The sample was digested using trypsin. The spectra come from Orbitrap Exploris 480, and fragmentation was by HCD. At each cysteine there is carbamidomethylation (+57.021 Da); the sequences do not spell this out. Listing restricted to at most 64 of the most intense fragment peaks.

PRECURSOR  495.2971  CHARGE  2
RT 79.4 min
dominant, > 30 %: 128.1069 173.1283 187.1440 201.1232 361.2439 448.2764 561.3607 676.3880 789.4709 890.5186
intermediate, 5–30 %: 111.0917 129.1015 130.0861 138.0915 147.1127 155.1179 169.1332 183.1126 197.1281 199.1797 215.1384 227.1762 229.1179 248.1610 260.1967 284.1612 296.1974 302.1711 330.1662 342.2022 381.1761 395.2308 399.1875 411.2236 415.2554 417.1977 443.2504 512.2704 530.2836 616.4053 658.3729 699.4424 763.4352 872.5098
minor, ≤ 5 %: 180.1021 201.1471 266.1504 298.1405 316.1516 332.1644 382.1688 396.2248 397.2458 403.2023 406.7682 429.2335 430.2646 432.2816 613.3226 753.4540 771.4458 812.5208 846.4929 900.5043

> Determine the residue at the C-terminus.
The residue is lysine (K).

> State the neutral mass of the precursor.
988.580 Da, i.e. (m/z − 1.00728) × 2.

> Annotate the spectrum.
147.1127 → y(1)
260.1967 → y(2)
361.2439 → y(3)
448.2764 → y(4)
561.3607 → y(5)
676.3880 → y(6)
789.4709 → y(7)
890.5186 → y(8)
201.1232 → b(2)
429.2335 → b(4)
129.1015 → y(1)-H2O
130.0861 → y(1)-NH3
430.2646 → y(4)-H2O
658.3729 → y(6)-H2O
872.5098 → y(8)-H2O
183.1126 → b(2)-H2O
296.1974 → b(3)-H2O
411.2236 → b(4)-H2O
173.1283 → a(2)
187.1440 → internal-TI-CO
197.1281 → internal-TI-H2O
215.1384 → internal-TI
229.1179 → internal-ID
284.1612 → internal-LST-H2O
298.1405 → internal-DLS-H2O
302.1711 → internal-LST
316.1516 → internal-DLS
330.1662 → internal-TID
342.2022 → internal-IDL
415.2554 → internal-LSTL
417.1977 → internal-DLST
443.2504 → internal-TIDL

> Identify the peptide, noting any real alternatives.
1) VTIDLSTLK - almost certain, 99%